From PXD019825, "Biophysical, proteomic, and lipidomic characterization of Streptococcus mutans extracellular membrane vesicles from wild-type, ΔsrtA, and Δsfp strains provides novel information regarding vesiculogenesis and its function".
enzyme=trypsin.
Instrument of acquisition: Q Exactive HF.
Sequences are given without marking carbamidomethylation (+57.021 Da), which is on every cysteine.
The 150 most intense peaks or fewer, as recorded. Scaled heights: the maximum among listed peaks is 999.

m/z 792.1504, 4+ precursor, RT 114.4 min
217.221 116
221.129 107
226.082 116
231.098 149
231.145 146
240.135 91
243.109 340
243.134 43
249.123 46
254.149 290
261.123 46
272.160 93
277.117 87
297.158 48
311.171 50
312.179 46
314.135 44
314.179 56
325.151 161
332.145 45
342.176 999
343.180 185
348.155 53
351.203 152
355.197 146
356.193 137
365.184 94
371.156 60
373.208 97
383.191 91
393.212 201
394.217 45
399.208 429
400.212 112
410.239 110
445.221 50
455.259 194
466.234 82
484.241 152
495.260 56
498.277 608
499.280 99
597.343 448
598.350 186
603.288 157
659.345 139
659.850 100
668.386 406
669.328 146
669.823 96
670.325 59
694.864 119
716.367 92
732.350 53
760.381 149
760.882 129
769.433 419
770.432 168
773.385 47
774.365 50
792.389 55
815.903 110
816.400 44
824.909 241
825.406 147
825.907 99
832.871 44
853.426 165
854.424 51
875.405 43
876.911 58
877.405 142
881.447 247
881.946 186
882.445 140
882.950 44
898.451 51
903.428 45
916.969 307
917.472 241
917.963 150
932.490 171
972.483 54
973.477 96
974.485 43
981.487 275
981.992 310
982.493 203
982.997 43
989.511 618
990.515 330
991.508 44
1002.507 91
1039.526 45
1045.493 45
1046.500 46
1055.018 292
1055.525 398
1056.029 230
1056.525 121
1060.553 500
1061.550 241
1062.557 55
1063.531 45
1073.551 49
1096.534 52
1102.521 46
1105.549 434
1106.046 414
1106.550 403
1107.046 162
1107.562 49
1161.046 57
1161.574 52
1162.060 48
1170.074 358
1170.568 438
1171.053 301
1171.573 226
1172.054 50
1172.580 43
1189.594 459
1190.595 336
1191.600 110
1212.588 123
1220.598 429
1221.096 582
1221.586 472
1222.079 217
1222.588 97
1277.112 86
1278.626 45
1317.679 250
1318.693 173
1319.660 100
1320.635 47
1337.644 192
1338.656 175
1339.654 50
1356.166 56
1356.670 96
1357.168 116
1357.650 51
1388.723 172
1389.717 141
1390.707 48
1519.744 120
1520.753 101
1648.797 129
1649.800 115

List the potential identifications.
1. VNQIGTLTETFEAIEMAKEAGYTAVVSHR (very high)

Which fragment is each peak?
* 221.129 = internal-TF-CO
* 231.098 = internal-TE
* 243.109 = internal-NQ
* 243.134 = internal-IE
* 249.123 = internal-TF
* 254.149 = internal-IGT-H2O
* 272.160 = internal-IGT
* 277.117 = internal-FE
* 312.179 = y_2
* 314.135 = internal-TET-H2O
* 314.179 = a_3
* 325.151 = b_3-NH3
* 332.145 = internal-TET
* 342.176 = b_3
* 343.180 = b_3 iso1
* 348.155 = internal-FEA
* 356.193 = internal-NQI
* 373.208 = internal-GTLT
* 399.208 = y_3
* 400.212 = y_3 iso1
* 455.259 = b_4
* 495.260 = y_9^2
* 498.277 = y_4
* 499.280 = y_4 iso1
* 597.343 = y_5
* 598.350 = y_5 iso1
* 659.345 = y_12^2
* 659.850 = y_12^2 iso1
* 668.386 = y_6
* 694.864 = y_13^2
* 760.381 = y_14^2
* 760.882 = y_14^2 iso1
* 769.433 = y_7
* 770.432 = y_7 iso1
* 815.903 = y_15-H2O^2
* 816.400 = y_15-H2O^2 iso1
* 824.909 = y_15^2
* 825.406 = y_15^2 iso1
* 825.907 = y_15^2 iso2
* 881.447 = y_16^2
* 881.946 = y_16^2 iso1
* 882.445 = y_16^2 iso2
* 882.950 = y_16^2 iso3
* 916.969 = y_17^2
* 917.472 = y_17^2 iso1
* 932.490 = y_8
* 972.483 = y_9-NH3
* 981.487 = y_18^2
* 981.992 = y_18^2 iso1
* 982.493 = y_18^2 iso2
* 982.997 = y_18^2 iso3
* 989.511 = y_9
* 990.515 = y_9 iso1
* 1039.526 = b_10-H2O
* 1046.500 = y_19-NH3^2
* 1055.018 = y_19^2
* 1055.525 = y_19^2 iso1
* 1056.029 = y_19^2 iso2
* 1056.525 = y_19^2 iso3
* 1060.553 = y_10
* 1061.550 = y_10 iso1
* 1062.557 = y_10 iso2
* 1096.534 = y_20-H2O^2
* 1105.549 = y_20^2
* 1106.046 = y_20^2 iso1
* 1106.550 = y_20^2 iso2
* 1107.046 = y_20^2 iso3
* 1161.046 = y_21-H2O^2
* 1170.074 = y_21^2
* 1170.568 = y_21^2 iso1
* 1189.594 = y_11
* 1190.595 = y_11 iso1
* 1191.600 = y_11 iso2
* 1220.598 = y_22^2
* 1221.096 = y_22^2 iso1
* 1277.112 = y_23^2
* 1317.679 = y_12
* 1318.693 = y_12 iso1
* 1356.166 = y_25^2
* 1356.670 = y_25^2 iso1
* 1357.168 = y_25^2 iso2
* 1388.723 = y_13
* 1389.717 = y_13 iso1
* 1519.744 = y_14
* 1520.753 = y_14 iso1
* 1648.797 = y_15
* 1649.800 = y_15 iso1

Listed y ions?
y2, y3, y4, y5, y6, y7, y8, y9, y10, y11, y12, y13, y14, y15, y16, y17, y18, y19, y20, y21, y22, y23 and y25.

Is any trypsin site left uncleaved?
Missed cleavage count: 1; located after K18.

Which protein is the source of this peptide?
Enolase (eno, Q8DTS9), residues 342 to 370.

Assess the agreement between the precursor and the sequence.
Calc. m/z 792.1526, error -2.8 ppm.